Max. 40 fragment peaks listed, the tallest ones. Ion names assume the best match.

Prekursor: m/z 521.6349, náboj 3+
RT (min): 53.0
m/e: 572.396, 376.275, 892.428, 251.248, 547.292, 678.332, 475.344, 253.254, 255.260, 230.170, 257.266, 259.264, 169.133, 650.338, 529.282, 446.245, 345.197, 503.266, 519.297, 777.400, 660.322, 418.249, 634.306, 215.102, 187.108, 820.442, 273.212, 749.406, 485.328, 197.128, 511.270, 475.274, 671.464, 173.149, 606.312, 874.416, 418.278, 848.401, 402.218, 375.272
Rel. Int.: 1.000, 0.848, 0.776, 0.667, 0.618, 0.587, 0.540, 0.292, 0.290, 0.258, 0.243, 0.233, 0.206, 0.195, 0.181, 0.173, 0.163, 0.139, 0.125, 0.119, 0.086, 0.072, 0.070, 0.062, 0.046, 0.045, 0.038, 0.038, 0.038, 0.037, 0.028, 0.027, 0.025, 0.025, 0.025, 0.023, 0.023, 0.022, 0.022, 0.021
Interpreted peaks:
y1: 376.275
y2: 475.344
y3: 572.396
y4: 671.464
b1: 345.197
b2: 446.245
b3: 547.292
b4: 678.332
b5: 777.400
b6: 892.428
b3-H2O: 529.282
b4-H2O: 660.322
b6-H2O: 874.416
a2: 418.249
a3: 519.297
a4: 650.338
a5: 749.406
VP-CO internal: 169.133
VD-CO internal: 187.108
VP internal: 197.128
VD internal: 215.102
whole tag: 230.170
Best match: (+229.16)-DTTMVDVPVK(+229.16)
Confidence in the match: high, 99%
PTMs: a TMT 6/10/11-plex tag on the N-terminus and a TMT 6/10/11-plex tag on K10 | Chemical formula: C63[13C]8H121N13[15N]2O21S | Calculated mass: 1561.8791 Da | Precursor error: +2.4 ppm | Species: Pisum sativum | Residues whose order the peaks leave open: none

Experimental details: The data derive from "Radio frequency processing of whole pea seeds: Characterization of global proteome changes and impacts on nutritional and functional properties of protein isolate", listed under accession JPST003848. The sample was taken from Lathyrus oleraceus subsp. oleraceus. Recorded for this sample: material: seed protein isolate. The sample was digested using trypsin. Spectrometer: Q Exactive.